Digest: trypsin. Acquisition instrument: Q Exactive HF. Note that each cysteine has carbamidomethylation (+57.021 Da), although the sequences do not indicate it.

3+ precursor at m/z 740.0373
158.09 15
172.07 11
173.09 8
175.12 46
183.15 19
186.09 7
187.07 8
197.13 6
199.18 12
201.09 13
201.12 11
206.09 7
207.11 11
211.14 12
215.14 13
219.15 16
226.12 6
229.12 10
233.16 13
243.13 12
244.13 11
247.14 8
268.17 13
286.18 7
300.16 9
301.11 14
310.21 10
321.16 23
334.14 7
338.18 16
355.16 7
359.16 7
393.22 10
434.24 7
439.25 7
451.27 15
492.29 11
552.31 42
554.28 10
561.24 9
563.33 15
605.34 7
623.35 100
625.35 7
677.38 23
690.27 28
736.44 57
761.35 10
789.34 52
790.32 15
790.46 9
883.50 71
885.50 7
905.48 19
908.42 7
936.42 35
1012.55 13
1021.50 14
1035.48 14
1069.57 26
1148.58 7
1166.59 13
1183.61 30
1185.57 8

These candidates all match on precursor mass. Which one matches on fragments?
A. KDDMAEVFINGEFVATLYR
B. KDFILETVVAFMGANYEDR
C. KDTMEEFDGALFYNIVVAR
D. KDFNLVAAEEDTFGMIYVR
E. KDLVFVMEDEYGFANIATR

It's A: KDDMAEVFINGEFVATLYR.

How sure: good, 90%
What each peak is: 158.09 y1-17, 175.12 y1, 226.12 b2-18, 244.13 b2, 268.17 internal ATL-18, 286.18 internal ATL, 300.16 internal AEV, 301.11 internal NGE, 321.16 y2-17, 334.14 internal GEF, 338.18 y2, 359.16 b3, 434.24 y3-17, 451.27 y3, 552.31 y4, 561.24 b5, 605.34 y5-18, 623.35 y5, 690.27 b6, 761.35 a7, 789.34 b7, 908.42 a8, 936.42 b8